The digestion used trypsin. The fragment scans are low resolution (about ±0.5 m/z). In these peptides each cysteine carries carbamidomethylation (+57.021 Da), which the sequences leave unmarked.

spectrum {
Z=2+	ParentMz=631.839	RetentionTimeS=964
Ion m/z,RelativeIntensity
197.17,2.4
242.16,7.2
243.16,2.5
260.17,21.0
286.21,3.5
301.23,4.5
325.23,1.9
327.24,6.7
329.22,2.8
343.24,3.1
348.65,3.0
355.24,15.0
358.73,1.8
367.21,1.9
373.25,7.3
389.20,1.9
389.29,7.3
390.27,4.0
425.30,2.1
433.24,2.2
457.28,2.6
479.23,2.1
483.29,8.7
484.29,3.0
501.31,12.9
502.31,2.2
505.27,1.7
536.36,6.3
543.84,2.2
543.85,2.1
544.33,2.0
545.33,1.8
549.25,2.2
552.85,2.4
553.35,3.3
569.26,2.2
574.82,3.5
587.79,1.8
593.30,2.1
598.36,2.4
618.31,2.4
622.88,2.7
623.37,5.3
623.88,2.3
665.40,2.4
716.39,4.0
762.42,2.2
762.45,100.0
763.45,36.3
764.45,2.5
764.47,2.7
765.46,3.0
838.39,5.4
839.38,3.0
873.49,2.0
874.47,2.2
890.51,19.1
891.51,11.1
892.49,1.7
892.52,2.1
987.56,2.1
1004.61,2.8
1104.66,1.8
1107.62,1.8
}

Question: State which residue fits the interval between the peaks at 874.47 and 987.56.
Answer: A residue mass of 113.08, that of leucine or isoleucine (L/I), matches the observed gap of 113.09.

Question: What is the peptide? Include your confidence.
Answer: SATLQPEFITR [almost certain, 99%]

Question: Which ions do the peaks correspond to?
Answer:
  242.16 b(3)-H2O
  260.17 b(3)
  355.24 b(4)-H2O
  373.25 b(4)
  389.29 y(3)
  483.29 b(5)-H2O
  501.31 b(5)
  536.36 y(4)
  552.85 y(9)++
  598.36 b(6)
  622.88 p-H2O++
  665.40 y(5)
  762.45 y(6)
  763.45 y(6) isotope
  873.49 y(7)-NH3
  874.47 b(8)
  890.51 y(7)
  891.51 y(7) isotope
  987.56 b(9)

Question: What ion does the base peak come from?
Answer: The peak at m/z 762.45 is assigned to y(6), which represents the last 6 residues (PEFITR), charge 1+.

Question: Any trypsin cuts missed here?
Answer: No.

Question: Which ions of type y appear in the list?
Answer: y3, y4, y5, y6, y7 and y9.

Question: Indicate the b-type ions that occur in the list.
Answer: b3, b4, b5, b6, b8 and b9.